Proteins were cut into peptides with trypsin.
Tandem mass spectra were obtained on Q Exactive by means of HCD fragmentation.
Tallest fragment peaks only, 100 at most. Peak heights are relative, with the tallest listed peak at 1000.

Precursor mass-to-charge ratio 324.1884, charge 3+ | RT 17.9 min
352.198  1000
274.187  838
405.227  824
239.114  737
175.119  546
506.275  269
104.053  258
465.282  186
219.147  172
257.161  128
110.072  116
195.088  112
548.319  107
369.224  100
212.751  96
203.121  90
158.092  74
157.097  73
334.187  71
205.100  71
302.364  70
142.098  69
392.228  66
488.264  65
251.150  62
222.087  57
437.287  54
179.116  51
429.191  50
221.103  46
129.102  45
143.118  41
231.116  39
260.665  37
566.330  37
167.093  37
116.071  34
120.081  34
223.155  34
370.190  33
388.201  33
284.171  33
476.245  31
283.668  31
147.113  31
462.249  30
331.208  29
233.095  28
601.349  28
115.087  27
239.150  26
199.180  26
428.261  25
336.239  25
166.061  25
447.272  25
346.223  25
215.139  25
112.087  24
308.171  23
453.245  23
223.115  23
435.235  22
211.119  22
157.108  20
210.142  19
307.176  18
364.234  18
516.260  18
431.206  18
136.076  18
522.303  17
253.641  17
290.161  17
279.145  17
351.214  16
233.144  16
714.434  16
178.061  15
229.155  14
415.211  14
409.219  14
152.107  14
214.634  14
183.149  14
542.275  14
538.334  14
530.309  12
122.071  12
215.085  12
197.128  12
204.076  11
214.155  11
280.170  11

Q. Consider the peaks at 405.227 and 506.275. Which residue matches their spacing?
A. Observed 101.048, residue mass 101.048, matched to threonine (T).

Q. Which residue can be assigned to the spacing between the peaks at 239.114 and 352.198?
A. The gap comes to 113.084. The residue that fits is leucine or isoleucine (L/I), residue mass 113.084.

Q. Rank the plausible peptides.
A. THLITMVR [0.99]

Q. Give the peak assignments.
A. y1 175.119 | y2 274.187 | y3 405.227 | y4 506.275 | y4++ 253.641 | b2 239.114 | b3 352.198 | b4 465.282 | b4++ 233.144 | b5 566.330 | b5++ 283.668 | y1-H2O 157.108 | y1-NH3 158.092 | y2-NH3 257.161 | y3-NH3 388.201 | y4-H2O 488.264 | y5-H2O 601.349 | y6-H2O 714.434 | b2-H2O 221.103 | b3-H2O 334.187 | b4-H2O 447.272 | b5-H2O 548.319 | a2 211.119 | a4 437.287 | a5 538.334 | IT-H2O internal 197.128 | MV-CO internal 203.121 | TM-CO internal 205.100 | TM-H2O internal 215.085 | IT internal 215.139 | HL-CO internal 223.155 | MV internal 231.116 | TM internal 233.095 | HL internal 251.150 | HLI internal 364.234 | immonium M 104.053 | immonium H 110.072 | immonium R-NH3 112.087

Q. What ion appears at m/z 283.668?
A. The ion observed at m/z 283.668 is b5++. It represents the first 5 residues (THLIT), charge 2+.

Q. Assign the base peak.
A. The signal at m/z 352.198 is annotated b3: the first 3 residues (THL), charge 1+.